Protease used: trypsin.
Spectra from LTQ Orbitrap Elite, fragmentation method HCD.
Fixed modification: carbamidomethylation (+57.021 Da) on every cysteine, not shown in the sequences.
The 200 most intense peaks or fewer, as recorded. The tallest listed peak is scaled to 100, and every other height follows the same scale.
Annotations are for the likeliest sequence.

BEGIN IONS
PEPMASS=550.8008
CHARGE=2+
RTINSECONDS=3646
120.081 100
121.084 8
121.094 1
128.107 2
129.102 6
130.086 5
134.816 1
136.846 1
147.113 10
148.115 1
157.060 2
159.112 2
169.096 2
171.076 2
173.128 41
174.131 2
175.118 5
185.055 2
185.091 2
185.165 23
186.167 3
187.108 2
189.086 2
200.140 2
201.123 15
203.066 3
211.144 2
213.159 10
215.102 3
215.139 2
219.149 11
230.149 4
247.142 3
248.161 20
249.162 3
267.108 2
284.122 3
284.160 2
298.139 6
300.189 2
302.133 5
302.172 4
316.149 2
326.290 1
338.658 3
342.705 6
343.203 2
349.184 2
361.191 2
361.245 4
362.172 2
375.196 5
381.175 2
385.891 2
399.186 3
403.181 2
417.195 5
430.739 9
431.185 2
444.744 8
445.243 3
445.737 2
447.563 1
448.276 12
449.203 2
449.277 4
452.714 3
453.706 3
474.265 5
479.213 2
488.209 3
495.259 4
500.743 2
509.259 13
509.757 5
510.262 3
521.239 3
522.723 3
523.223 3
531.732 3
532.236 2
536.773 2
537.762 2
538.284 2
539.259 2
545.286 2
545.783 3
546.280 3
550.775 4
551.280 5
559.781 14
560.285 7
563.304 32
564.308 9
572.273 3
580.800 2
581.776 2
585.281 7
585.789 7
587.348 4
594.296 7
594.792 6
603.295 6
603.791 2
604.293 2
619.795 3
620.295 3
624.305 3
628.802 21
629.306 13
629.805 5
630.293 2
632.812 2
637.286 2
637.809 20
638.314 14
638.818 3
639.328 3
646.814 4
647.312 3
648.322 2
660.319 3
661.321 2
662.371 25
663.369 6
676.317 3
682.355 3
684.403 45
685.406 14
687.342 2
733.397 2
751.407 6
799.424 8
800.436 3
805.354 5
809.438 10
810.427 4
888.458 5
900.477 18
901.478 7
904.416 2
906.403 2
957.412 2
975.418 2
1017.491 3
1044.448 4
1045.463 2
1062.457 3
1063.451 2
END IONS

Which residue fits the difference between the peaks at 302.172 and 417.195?
Observed difference: 115.023. Matching residue: aspartate (D). Residue mass: 115.027.

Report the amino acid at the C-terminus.
Arginine [R].

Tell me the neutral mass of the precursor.
(m/z − 1.00728) × 2 = 1099.587 Da.

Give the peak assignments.
y1 +R at 175.118, y3 +AE at 375.196, y4 +V at 474.265, y5 +L at 587.348, y6 +P at 684.403, y6++ at 342.705, y7 +D at 799.424, y8 +T at 900.477, b2 +SL at 201.123, b3 +T at 302.172, b4 +D at 417.195, b3-H2O at 284.160, b4-H2O at 399.186, a2 at 173.128, a2 iso1 at 174.131, y6++ iso1 at 343.203, y6 iso1 at 685.406, y8 iso1 at 901.478

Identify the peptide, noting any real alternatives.
SLTDPLVAER (confidence 0.99)